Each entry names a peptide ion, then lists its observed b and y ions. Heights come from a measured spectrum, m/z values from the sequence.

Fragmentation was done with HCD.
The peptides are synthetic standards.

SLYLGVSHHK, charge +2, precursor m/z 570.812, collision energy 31
147.113;50 y1+
201.123;400 b2+
284.172;160 y2+
332.680;30 y6++
364.187;480 b3+
389.222;90 y7++
421.231;70 y3+
470.754;310 y8++
477.271;30 b4+
508.263;180 y4+
527.296;40 y9++
534.292;20 b5+
607.331;100 y5+
664.353;999 y6+
777.437;500 y7+
940.500;400 y8+
994.510;20 b9+

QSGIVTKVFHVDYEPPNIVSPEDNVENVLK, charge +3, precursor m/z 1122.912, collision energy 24
802.409;150 b14++
850.936;50 b15++
882.462;999 y16++
1013.026;100 b18++
1062.560;150 b19++
1106.076;50 b20++
1156.584;200 y10+
1243.616;250 y11+
1342.685;150 y12+
1603.812;200 b14+
1763.917;50 y16+

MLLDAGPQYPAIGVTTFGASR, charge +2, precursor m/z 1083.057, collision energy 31
175.119;20 y1+
245.132;100 b2+
262.151;20 y2+
358.216;30 b3+
390.210;50 y4+
473.243;40 b4+
537.278;40 y5+
544.280;20 b5+
588.822;20 y12++
601.301;20 b6+
638.326;30 y6+
670.354;20 y13++
698.354;20 b7+
739.373;100 y7+
782.910;40 y15++
838.442;30 y8+
895.463;270 y9+
989.476;30 b9+
1008.547;70 y10+
1079.584;40 y11+
1176.637;999 y12+
1339.700;200 y13+
1467.759;20 y14+
1564.812;180 y15+
1621.833;180 y16+
1692.870;60 y17+
1807.897;20 y18+

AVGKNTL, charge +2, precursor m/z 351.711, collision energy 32
132.102;160 y1+
171.113;370 b2+
233.150;130 y2+
316.192;30 y6++
347.193;130 y3+
356.229;30 b4+
470.272;60 b5+
475.287;120 y4+
532.309;999 y5+
571.320;30 b6+
631.377;60 y6+